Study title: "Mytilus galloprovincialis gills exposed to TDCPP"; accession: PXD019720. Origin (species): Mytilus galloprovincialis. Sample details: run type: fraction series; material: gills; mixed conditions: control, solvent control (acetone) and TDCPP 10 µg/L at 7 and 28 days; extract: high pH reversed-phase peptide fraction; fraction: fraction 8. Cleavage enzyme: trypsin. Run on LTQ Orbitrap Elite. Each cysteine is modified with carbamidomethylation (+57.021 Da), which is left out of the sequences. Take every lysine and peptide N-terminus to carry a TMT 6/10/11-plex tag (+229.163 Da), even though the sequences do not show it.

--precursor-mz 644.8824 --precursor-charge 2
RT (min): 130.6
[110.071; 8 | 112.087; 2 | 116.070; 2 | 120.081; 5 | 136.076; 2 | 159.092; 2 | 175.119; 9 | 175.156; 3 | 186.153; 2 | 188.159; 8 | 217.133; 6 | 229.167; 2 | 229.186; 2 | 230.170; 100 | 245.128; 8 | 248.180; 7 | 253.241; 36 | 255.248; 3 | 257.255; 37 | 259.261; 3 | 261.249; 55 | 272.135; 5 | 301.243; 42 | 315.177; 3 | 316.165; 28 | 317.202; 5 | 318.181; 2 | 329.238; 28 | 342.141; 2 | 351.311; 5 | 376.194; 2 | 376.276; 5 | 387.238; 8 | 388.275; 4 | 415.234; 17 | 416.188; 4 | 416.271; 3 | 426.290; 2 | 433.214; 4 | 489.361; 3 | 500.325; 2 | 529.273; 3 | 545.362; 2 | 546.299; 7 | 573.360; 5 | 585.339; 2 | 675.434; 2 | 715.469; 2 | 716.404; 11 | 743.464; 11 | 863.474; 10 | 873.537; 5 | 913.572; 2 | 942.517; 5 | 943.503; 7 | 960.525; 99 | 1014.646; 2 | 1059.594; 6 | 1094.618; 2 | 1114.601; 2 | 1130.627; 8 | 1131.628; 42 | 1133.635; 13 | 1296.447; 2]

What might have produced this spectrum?
VPFAVIGSNR
Confidence in the match: firm

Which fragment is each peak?
175.119 = y1 +R, 376.194 = y3 +SN, 433.214 = y4 +G, 546.299 = y5 +I, 716.404 = y7 +AV, 863.474 = y8 +F, 960.525 = y9 +P, 329.238 = b1 +V, 426.290 = b2 +P, 573.360 = b3 +F, 743.464 = b5 +AV, 913.572 = b7 +IG, 272.135 = y2-17, 416.188 = y4-17, 529.273 = y5-17, 942.517 = y9-18, 943.503 = y9-17, 301.243 = a1, 545.362 = a3, 715.469 = a5, 316.165 = internal PFA, 318.181 = internal FAV, 415.234 = internal PFAV, 585.339 = internal PFAVIG, 112.087 = R-17 immonium, 120.081 = F immonium, 230.170 = tag ion

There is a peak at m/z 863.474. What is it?
Peak m/z 863.474 -> y8: the last 8 residues (FAVIGSNR), charge 1+.